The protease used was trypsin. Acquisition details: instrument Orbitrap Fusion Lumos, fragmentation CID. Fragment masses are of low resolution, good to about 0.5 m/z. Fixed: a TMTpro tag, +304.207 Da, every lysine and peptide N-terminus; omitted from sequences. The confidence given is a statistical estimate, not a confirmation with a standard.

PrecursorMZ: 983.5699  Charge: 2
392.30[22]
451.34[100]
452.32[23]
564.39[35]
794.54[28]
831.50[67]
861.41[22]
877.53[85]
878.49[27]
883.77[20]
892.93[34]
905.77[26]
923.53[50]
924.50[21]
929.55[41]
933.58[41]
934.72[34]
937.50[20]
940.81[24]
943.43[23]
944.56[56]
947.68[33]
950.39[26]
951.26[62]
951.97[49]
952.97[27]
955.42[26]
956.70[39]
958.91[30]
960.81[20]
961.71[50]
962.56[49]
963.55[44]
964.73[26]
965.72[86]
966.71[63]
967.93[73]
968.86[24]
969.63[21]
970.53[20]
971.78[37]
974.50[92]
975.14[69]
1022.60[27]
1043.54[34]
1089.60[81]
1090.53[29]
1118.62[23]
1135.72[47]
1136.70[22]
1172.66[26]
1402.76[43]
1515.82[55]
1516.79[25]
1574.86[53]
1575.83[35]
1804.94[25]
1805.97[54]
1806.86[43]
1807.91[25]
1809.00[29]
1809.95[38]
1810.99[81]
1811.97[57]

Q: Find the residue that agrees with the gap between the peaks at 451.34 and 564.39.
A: The gap is 113.05, which matches leucine or isoleucine (L/I), residue mass 113.08.

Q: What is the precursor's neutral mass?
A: The calculation (m/z − 1.00728) × 2 returns 1965.125 Da.

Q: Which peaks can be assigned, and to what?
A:
y1 +K	451.34
y2 +I	564.39
y4 +TE	794.54
y5 +E	923.53
y6 +V	1022.60
y7 +L	1135.72
y11	1574.86
b1 +S	392.30
b5	831.50
b6 +L	944.56
b7 +V	1043.54
b8 +E	1172.66
b10 +TE	1402.76
b11 +I	1515.82
y7-NH3	1118.62
parent-H2O++	974.50
y1 M+1	452.32
y5 M+1	924.50
y7 M+1	1136.70
b11 M+1	1516.79
y11 M+1	1575.83

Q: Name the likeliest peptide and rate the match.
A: SPNLDLVETEIK
Assignment confidence: confident
Runners-up: none

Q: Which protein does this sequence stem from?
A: Rab3 GTPase-activating protein non-catalytic subunit (RAB3GAP2, Q9H2M9), residues 568 to 579.

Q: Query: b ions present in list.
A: b1, b5, b6, b7, b8, b10 and b11.